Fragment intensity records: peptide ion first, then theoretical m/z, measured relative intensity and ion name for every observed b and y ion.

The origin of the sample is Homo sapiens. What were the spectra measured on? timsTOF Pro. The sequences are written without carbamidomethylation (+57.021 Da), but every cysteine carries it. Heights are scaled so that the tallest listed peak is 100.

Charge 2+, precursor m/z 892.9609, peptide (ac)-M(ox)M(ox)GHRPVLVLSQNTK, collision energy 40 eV
248.160 48 y_2
362.203 87 y_3
394.110 24 b_3
490.262 50 y_4
531.169 23 b_4
577.294 100 y_5
687.270 21 b_5
690.378 46 y_6
789.446 19 y_7
883.391 24 b_7
902.531 11 y_8
996.475 25 b_8
1095.544 28 b_9
1098.652 12 y_10
1208.628 6 b_10
1254.753 30 y_11
1295.660 30 b_11
1391.812 25 y_12
1423.719 15 b_12
1537.761 5 b_13

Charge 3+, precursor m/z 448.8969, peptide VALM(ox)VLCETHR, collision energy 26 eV
284.197 25 b_3
408.195 100 y_6++
413.226 36 y_3
530.301 48 b_5
531.247 56 y_8++
542.268 91 y_4
587.789 36 y_9++
643.385 18 b_6
702.299 94 y_5
815.383 72 y_6
914.451 20 y_7
1061.487 16 y_8

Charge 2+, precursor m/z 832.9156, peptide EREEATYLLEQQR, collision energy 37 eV
431.236 100 y_3
544.236 41 b_4
560.279 75 y_4
615.273 61 b_5
673.363 58 y_5
716.321 63 b_6
786.447 94 y_6
1050.558 65 y_8
1105.552 51 b_9
1121.595 59 y_9
1234.595 41 b_10
1250.638 51 y_10
1379.680 19 y_11

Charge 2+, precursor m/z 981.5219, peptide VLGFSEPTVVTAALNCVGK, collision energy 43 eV
204.134 12 y_2
213.160 24 b_2
270.181 52 b_3
303.203 16 y_3
417.250 34 b_4
463.233 16 y_4
504.282 27 b_5
577.276 20 y_5
633.324 100 b_6
690.360 27 y_6
730.377 16 b_7
761.397 15 y_7
831.425 31 b_8
832.435 25 y_8
930.493 19 b_9
933.482 44 y_9
1029.562 30 b_10
1032.551 17 y_10
1130.609 8 b_11
1131.619 8 y_11
1201.646 16 b_12
1232.667 10 y_12
1272.683 8 b_13
1329.719 17 y_13
1458.762 7 y_14
1499.810 3 b_15
1545.794 13 y_15

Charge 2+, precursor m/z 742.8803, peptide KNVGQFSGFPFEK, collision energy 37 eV
243.145 41 b_2
276.155 42 y_2
342.214 32 b_3
399.235 25 b_4
423.224 25 y_3
520.277 100 y_4
527.294 13 b_5
667.345 29 y_5
674.362 23 b_6
724.366 39 y_6
811.398 42 y_7
818.416 20 b_8
958.467 40 y_8
965.484 46 b_9
1086.526 14 y_9
1143.547 25 y_10
1209.605 28 b_11
1242.615 22 y_11
1338.648 6 b_12
1356.658 15 y_12

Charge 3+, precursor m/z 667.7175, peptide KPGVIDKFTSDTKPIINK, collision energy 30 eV
226.155 31 b_2
261.156 36 y_2
374.240 42 y_3
382.245 39 b_4
407.263 46 y_7++
443.263 37 b_8++
487.324 33 y_4
493.787 34 b_9++
495.329 41 b_5
508.293 52 y_9++
537.303 41 b_10++
558.817 21 y_10++
584.377 85 y_5
594.817 100 b_11++
610.356 30 b_6
632.351 43 y_11++
645.340 43 b_12++
709.388 68 b_13++
712.472 42 y_6
738.451 60 b_7
810.454 70 y_14++
813.519 8 y_7
814.456 39 b_15++
870.998 54 b_16++
885.519 46 b_8
888.499 39 y_16++
928.020 49 b_17++
928.546 60 y_8
937.025 23 y_17++
1015.578 53 y_9
1073.599 16 b_10
1116.626 27 y_10
1263.694 8 y_11

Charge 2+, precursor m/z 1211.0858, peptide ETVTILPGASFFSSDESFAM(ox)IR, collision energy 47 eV
288.203 3 y_2
330.166 35 b_3
431.214 27 b_4
435.238 3 y_3
506.276 11 y_4
544.298 66 b_5
653.344 15 y_5
657.382 100 b_6
740.376 13 y_6
754.435 14 b_7
811.456 13 b_8
869.419 9 y_7
882.493 22 b_9
969.525 35 b_10
984.445 18 y_8
1071.478 16 y_9
1116.594 7 b_11
1158.510 26 y_10
1263.662 10 b_12
1305.578 3 y_11
1350.694 11 b_13
1452.646 6 y_12
1610.716 17 y_14
1667.737 12 y_15

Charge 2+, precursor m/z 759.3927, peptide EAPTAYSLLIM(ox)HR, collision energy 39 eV
201.087 20 b_2
298.140 19 b_3
312.178 41 y_2
399.187 20 b_4
459.213 100 y_3
470.225 39 b_5
572.297 99 y_4
633.288 31 b_6
685.381 90 y_5
720.320 11 b_7
798.465 41 y_6
833.404 26 b_8
885.497 87 y_7
946.488 11 b_9
1048.561 32 y_8
1059.572 3 b_10
1119.598 15 y_9
1220.646 11 y_10
1317.698 14 y_11
1343.666 7 b_12

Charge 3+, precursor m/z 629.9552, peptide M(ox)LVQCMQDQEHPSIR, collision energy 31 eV
261.127 14 b_2
288.203 7 y_2
360.195 48 b_3
375.235 12 y_3
433.728 5 y_7++
472.288 100 y_4
488.254 8 b_4
491.241 16 y_8++
609.347 33 y_5
620.791 16 y_10++
648.284 15 b_5
700.806 45 y_11++
708.789 13 b_11++
738.389 12 y_6
757.315 17 b_12++
764.835 17 y_12++
814.369 32 y_13++
866.448 14 y_7
870.911 12 y_14++
907.383 14 b_7
981.475 10 y_8
1109.533 12 y_9
1240.574 9 y_10
1400.604 6 y_11

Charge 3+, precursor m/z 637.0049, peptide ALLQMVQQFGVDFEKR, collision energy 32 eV
290.166 36 y_4++
298.213 15 b_3
303.214 38 y_2
347.680 48 y_5++
425.725 30 y_7++
426.271 36 b_4
432.257 13 y_3
499.259 95 y_8++
557.312 11 b_5
563.288 46 y_9++
579.325 69 y_4
627.317 15 y_10++
656.380 17 b_6
676.852 28 y_11++
694.352 77 y_5
742.372 55 y_12++
793.420 25 y_6
806.401 33 y_13++
850.442 71 y_7
862.943 33 y_14++
912.497 12 b_8
919.485 20 y_15++
997.510 100 y_8
1125.569 6 y_9
1253.627 29 y_10

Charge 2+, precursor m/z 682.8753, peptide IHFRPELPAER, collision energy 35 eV
251.150 100 b_2
304.162 49 y_2
472.251 72 y_4
554.320 89 b_4
585.336 76 y_5
780.415 92 b_6
811.431 94 y_7
893.499 15 b_7
1190.632 59 b_10

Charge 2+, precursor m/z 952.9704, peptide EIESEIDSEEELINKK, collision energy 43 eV
275.208 100 y_2
372.177 47 b_3
389.251 61 y_3
459.209 26 b_4
502.335 17 y_4
588.251 71 b_5
615.419 26 y_5
701.335 28 b_6
744.461 11 y_6
816.362 37 b_7
873.504 6 y_7
903.394 34 b_8
1002.547 16 y_8
1032.437 14 b_9
1089.579 48 y_9
1161.479 6 b_10
1204.606 45 y_10
1290.522 20 b_11
1317.690 26 y_11
1403.606 17 b_12
1533.764 16 y_13

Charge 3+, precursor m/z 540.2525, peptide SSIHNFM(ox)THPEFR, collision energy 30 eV
226.119 13 y_3++
274.645 14 y_4++
322.187 14 y_2
343.174 16 y_5++
393.698 13 y_6++
425.214 2 b_4
451.230 15 y_3
467.216 15 y_7++
467.708 6 b_8++
536.237 9 b_9++
539.257 9 b_5
540.750 11 y_8++
548.283 100 y_4
597.772 13 y_9++
649.285 10 b_11++
666.301 20 y_10++
685.342 11 y_5
686.326 11 b_6
722.819 10 b_12++
722.843 13 y_11++
786.389 11 y_6
833.361 2 b_7
933.425 17 y_7
934.409 9 b_8
1080.493 13 y_8
1194.536 12 y_9

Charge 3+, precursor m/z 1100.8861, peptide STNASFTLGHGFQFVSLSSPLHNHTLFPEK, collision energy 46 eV
373.208 29 y_3
374.167 33 b_4
520.277 55 y_4
633.361 12 y_5
709.315 54 b_7
734.408 27 y_6
1240.130 67 y_22++
1348.628 100 b_13